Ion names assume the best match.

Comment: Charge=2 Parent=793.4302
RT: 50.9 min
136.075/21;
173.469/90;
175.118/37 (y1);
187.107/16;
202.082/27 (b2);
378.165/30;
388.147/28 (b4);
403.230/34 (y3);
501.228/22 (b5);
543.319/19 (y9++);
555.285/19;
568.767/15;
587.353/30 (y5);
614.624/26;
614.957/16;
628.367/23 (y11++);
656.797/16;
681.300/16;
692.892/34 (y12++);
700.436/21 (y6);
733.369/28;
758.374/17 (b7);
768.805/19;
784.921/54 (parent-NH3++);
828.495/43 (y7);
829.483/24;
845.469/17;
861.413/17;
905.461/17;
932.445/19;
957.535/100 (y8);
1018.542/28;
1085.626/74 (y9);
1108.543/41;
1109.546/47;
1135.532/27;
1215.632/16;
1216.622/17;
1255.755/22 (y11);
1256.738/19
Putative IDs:
1. SNEGLKEQLAIVER (0.99)
Formula: C67H116N20O24
Precursor mass error: -0.8 ppm
Matched intensity: 49%
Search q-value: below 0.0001
Order taken from the database: S1-N2, A10-I11, V12-E13

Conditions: Sample origin: Sus scrofa. Vocal fold dECM made by NaCl lysis, nuclease and isopropanol washes, then cryomilling. Lysates run as a single stacking gel band, reduced with DTT, alkylated with iodoacetic acid, trypsin digested. Nano-LC C18 3 h gradient, Orbitrap Fusion, HCD top speed. Conditions of this sample: material: vocal fold; treatment: decellularized. The protein sample was treated with trypsin for digestion. Instrument used: Orbitrap Fusion.